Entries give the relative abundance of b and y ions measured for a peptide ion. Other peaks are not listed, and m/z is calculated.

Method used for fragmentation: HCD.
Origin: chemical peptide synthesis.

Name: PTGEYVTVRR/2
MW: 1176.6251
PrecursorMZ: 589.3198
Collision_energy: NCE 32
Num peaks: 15
175.1190 100 y1
199.1077 47 b2
256.1292 6 b3
331.2201 5 y2
385.1718 37 b4
397.2376 45 y6++
490.2696 28 y8++
531.3362 14 y4
540.7935 69 y9++
548.2351 10 b5
630.4045 10 y5
793.4679 24 y6
979.5320 20 y8
1003.5208 36 b9
1080.5796 25 y9

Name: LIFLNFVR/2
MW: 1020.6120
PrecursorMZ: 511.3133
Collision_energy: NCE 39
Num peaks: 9
175.1190 18 y1
227.1754 18 b2
274.1874 3 y2
374.2438 2 b3
421.2558 6 y3
535.2987 26 y4
648.3828 30 y5
795.4512 100 y6
908.5353 9 y7

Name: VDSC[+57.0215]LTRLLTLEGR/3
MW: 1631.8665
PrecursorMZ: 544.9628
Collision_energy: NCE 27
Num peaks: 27
175.1190 1 y1
215.1026 19 b2
232.1404 4 y2
237.6372 1 y4++
288.1610 1 y5++
302.1347 2 b3
344.7030 1 y6++
361.1830 4 y3
416.7027 4 b7++
462.1653 1 b4
473.2448 4 b8++
474.2671 8 y4
479.2956 4 y8++
529.8195 14 y9++
575.3148 25 y5
580.3106 2 b10++
586.3615 20 y10++
666.3768 16 y11++
688.3988 5 y6
701.3740 4 b12++
709.8928 100 y12++
767.4063 77 y13++
801.4828 2 y7
832.3982 2 b7
945.4822 5 b8
1058.5663 1 b9
1159.6140 1 b10

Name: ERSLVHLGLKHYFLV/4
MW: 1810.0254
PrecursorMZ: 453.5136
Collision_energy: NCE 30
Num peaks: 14
118.0863 100 y1
231.1703 20 y2
361.7008 94 b6++
418.2429 55 b7++
446.7536 26 b8++
478.6053 30 b12+++
486.2671 15 b4
527.6281 88 b13+++
565.3228 43 b14+++
585.3355 76 b5
635.8726 9 b11++
717.4042 21 b12++
722.3944 21 b6
790.9384 22 b13++

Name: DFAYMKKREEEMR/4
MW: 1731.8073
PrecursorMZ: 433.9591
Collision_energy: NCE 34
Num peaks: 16
175.1190 55 y1
263.1026 8 b2
306.1594 27 y2
334.1397 2 b3
412.8778 21 y9+++
425.1978 11 y6++
467.2322 54 y10+++
489.2453 34 y7++
490.9113 84 y11+++
539.9340 8 y12+++
553.2928 65 y8++
564.2446 3 y4
618.8130 100 y9++
693.2872 3 y5
700.3447 31 y10++
735.8632 7 y11++

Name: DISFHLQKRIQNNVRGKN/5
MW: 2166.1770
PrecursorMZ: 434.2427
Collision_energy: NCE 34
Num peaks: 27
131.0815 1 y2++
133.0608 43 y1
229.1183 14 b2
261.1557 4 y2
287.1770 1 y5++
318.1772 3 y3
344.1985 1 y6++
400.2303 1 y10+++
413.5717 2 b10+++
442.9286 6 y11+++
474.2783 15 y4
485.6148 13 y12+++
521.7913 3 y9++
523.3095 55 y13+++
568.9958 100 y14+++
573.3467 3 y5
599.8418 3 y10++
617.3430 2 b15+++
618.0186 4 y15+++
647.0293 3 y16+++
663.8893 16 y11++
683.8831 4 b11++
687.3896 4 y6
727.9186 29 y12++
784.4606 17 y13++
801.4326 3 y7
847.4603 2 b14++

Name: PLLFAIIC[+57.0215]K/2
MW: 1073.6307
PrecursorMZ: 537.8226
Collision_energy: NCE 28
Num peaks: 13
147.1128 8 y1
211.1441 88 b2
307.1435 18 y2
324.2282 27 b3
420.2275 15 y3
471.2966 8 b4
533.3116 12 y4
542.3337 8 b5
604.3487 25 y5
655.4178 6 b6
751.4171 54 y6
864.5012 100 y7
977.5853 25 y8

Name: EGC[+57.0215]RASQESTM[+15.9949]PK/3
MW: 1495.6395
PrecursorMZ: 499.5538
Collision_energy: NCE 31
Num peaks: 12
147.1128 44 y1
244.1656 71 y2
290.1440 7 y5++
391.2010 16 y3
492.2487 37 y4
574.2402 16 b5
575.7797 12 y10++
579.2807 100 y5
655.7950 16 y11++
684.3057 28 y12++
708.3232 72 y6
789.3308 10 b7

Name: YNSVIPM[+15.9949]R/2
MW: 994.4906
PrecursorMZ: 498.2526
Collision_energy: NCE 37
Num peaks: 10
175.1190 39 y1
266.6492 1 y4++
278.1135 57 b2
322.1544 3 y2
365.1456 18 b3
419.2071 100 y3
532.2912 44 y4
631.3596 15 y5
718.3916 25 y6
832.4346 7 y7